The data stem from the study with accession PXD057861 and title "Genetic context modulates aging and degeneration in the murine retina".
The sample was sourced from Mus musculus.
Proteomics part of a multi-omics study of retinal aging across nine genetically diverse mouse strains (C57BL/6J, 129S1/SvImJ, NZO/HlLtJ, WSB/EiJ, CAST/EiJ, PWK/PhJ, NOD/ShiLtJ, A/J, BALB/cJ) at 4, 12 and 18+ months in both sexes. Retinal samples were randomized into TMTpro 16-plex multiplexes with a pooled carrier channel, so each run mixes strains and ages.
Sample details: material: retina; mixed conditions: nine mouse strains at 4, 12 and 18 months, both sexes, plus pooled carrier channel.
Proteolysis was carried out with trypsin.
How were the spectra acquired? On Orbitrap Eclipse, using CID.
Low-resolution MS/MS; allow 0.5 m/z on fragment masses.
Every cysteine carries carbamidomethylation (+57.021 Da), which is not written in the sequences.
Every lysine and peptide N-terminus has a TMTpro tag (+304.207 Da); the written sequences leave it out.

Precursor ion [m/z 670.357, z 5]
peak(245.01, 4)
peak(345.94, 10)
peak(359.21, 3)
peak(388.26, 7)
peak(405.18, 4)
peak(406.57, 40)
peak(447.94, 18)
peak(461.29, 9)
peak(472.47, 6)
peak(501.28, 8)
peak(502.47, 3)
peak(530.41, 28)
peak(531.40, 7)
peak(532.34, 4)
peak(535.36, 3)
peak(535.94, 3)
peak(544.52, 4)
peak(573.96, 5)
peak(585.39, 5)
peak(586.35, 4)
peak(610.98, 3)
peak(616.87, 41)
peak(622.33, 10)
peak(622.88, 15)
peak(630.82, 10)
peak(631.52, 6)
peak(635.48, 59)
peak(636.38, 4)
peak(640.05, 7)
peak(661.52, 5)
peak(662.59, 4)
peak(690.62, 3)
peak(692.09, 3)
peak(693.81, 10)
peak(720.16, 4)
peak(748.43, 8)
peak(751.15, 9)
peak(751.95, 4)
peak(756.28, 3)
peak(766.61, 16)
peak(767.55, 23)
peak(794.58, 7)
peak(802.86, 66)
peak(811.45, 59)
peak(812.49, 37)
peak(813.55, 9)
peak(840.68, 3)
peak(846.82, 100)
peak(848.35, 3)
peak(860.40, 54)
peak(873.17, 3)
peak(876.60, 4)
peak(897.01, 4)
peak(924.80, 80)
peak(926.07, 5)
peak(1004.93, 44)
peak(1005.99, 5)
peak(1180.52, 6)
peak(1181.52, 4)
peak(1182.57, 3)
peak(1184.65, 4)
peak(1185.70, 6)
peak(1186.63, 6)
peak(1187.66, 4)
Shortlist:
  AWVWNTHADFADECPKPELLAIR, probability 99%
Modified residues: only the fixed ones | Elemental formula: C141[13C]14H233N35[15N]4O41S | Calculated monoisotopic mass: 3346.7418 Da | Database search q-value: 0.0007 | Protein match: Ran-specific GTPase-activating protein (Ranbp1, P34022) | Residues the ladder does not order: A1-V3, W4-A11, P17-E18, A21-R23
Peak labels: 846.82 b16+++, 924.80 b13++, 802.86 b11++, 811.45 y7, 860.40 b12++, 1004.93 b14++, 406.57 y7++, 812.49 y7 isotope, 622.88 y8++, 693.81 b9++ or y15+++, 751.15 y10++, 472.47 y4, 585.39 y5, 661.52 b3, 359.21 y3